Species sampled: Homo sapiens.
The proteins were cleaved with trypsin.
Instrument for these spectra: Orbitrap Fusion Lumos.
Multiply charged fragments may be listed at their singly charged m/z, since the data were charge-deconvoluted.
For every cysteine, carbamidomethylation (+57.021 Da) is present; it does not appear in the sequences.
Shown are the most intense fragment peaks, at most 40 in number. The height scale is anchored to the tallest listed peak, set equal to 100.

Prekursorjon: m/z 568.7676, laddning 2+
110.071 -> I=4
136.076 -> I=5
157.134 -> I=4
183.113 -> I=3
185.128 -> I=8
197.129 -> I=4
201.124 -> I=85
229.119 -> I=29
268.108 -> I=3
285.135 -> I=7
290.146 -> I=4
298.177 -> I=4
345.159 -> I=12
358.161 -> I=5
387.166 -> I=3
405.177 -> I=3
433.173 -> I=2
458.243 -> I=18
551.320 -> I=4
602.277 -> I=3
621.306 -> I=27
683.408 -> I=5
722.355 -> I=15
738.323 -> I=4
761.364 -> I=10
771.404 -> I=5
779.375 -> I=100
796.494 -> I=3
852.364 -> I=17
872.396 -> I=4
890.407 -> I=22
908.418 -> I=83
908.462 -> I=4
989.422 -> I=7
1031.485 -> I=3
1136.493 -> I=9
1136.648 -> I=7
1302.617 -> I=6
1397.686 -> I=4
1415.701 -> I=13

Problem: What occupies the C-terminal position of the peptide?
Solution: Arginine, R.

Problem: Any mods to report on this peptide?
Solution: Yes. Present: a heavy SILAC label on R9.

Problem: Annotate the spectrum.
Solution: 185.128 = y1 +R(+10) | 345.159 = y2 +C | 458.243 = y3 +L | 621.306 = y4 +Y | 722.355 = y5 +T | 779.375 = y6 +G | 908.418 = y7 +E | 229.119 = b2 +DL | 358.161 = b3 +E | 761.364 = y6-H2O | 890.407 = y7-H2O | 201.124 = a2 | 136.076 = Imm-Y

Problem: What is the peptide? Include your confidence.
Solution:
1. DLEGTYLCR(+10) [99%]